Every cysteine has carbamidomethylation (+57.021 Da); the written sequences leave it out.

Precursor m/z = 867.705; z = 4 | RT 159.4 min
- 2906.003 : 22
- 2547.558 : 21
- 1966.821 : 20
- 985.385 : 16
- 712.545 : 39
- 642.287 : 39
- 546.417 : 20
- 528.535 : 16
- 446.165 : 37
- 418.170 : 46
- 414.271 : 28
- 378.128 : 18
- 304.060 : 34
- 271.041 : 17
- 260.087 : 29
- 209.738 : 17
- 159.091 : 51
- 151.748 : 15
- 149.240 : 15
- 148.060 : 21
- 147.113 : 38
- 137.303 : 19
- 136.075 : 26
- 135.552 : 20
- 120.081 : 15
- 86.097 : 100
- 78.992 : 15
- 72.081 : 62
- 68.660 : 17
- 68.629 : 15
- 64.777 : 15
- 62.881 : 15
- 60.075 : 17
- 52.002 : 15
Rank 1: SGDWPVPPSHPLIGGHEGVGIIVAIGDHTAASPVK (possible, 60%)
Observed mass: 3466.791 Da
Fragment assignments:
imm(V) 72.081
imm(L/I) 86.097
y1 147.113
imm(W) 159.091
b3 260.087
a4 418.170
b4 446.165
b6 642.287

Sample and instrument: The biological material was derived from Cryptococcus neoformans VNI. The digesting enzyme was trypsin. Instrument | Q Exactive HF.